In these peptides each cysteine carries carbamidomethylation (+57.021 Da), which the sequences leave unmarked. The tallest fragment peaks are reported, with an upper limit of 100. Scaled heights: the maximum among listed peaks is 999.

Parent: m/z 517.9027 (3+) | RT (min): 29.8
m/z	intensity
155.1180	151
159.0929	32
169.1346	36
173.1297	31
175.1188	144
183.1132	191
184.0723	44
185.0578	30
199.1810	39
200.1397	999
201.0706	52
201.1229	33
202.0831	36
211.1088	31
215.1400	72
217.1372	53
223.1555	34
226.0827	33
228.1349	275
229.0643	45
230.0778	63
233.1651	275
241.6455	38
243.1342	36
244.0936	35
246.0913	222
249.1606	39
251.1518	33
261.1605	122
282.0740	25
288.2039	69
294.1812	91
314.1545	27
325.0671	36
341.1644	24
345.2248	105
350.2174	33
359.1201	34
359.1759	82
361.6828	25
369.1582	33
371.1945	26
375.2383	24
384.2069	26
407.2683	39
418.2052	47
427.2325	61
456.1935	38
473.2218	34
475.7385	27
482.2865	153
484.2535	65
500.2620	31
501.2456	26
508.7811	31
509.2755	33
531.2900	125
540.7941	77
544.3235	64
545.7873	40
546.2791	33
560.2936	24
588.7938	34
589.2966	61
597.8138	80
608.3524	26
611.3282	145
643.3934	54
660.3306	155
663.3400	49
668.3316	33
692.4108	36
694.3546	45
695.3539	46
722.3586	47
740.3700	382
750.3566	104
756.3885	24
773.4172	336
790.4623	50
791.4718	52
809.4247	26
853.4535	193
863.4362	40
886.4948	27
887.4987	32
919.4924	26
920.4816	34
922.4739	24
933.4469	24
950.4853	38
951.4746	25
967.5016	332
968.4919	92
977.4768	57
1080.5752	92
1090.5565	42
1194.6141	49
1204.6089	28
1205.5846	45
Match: NDECNEFVHIFK
P(correct): 0.90
Modifications: only the fixed ones
Molecular formula: C68H98N18O22S
Calculated monoisotopic mass: 1550.6824 Da
Precursor mass error: +2.5 ppm
Intensity explained: 6%
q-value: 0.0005
Stretches of unproven order: N1-D2, C4-E6, F11-K12
Marked peaks: 294.1812: y2, 407.2683: y3, 544.3235: y4, 643.3934: y5, 790.4623: y6, 230.0778: b2, 359.1201: b3, 202.0831: a2
Probably co-isolated: NLMNLNIEEHGLR/3 at m/z 518.27, with 175.1188: y1, 228.1349: b2, 288.2039: y2, 345.2248: y3, 359.1759: b3, 473.2218: b4, 482.2865: y4, 611.3282: y5, 740.3700: y6, 853.4535: y7, 967.5016: y8, 1080.5752: y9

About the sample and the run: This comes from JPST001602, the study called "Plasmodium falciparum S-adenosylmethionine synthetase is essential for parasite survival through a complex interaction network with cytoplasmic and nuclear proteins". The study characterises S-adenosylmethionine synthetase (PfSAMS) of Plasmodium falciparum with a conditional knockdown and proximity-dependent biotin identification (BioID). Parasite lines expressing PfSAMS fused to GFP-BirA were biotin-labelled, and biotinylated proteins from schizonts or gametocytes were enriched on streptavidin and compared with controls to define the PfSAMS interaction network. Sample details: organism: Plasmodium falciparum; strain: NF54; extract: streptavidin pull-down of biotinylated proteins; method: nanoLC-MS/MS Orbitrap Exploris 480 DDA positive mode. Peptides were produced with trypsin as the protease. Fragmentation was done with HCD.